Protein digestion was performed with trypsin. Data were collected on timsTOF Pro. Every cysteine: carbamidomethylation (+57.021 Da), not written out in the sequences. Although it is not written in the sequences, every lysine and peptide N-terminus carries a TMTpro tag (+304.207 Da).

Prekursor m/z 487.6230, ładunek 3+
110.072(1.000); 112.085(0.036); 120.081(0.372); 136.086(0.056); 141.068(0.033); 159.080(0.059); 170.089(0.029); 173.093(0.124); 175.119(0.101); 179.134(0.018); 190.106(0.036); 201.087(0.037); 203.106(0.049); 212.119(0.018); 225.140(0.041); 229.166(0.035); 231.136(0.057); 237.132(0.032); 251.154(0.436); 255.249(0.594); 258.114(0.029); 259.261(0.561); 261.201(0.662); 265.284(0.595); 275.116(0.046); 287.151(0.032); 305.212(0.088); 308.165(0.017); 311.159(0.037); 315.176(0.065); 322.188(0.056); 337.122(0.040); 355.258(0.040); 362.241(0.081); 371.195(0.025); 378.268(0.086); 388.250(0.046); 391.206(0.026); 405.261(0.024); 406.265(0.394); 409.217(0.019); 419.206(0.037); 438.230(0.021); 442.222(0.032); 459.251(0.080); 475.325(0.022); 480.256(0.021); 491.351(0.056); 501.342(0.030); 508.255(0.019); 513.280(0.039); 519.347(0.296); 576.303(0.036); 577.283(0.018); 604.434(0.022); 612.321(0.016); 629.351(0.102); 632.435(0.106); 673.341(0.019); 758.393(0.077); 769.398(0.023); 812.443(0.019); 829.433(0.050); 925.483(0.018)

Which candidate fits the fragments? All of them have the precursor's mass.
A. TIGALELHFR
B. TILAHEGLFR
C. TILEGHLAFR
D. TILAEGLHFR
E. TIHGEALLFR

Answer D: TILAEGLHFR. Tally of matched b and y ions: 5 for A, 7 for B, 6 for C, 10 for D and 4 for E.

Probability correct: 0.99
Assignments:
mz,ion
110.072,immonium H
120.081,immonium F
173.093,internal-AE-CO
175.119,y1
201.087,internal-AE
315.176,y5^2+
322.188,y2
371.195,internal-LAEG
378.268,a1
406.265,b1
442.222,y3-NH3
459.251,y3
491.351,a2
501.342,b2-H2O
519.347,b2
604.434,a3
612.321,y5-NH3
629.351,y5
632.435,b3
758.393,y6
829.433,y7
925.483,y8-NH3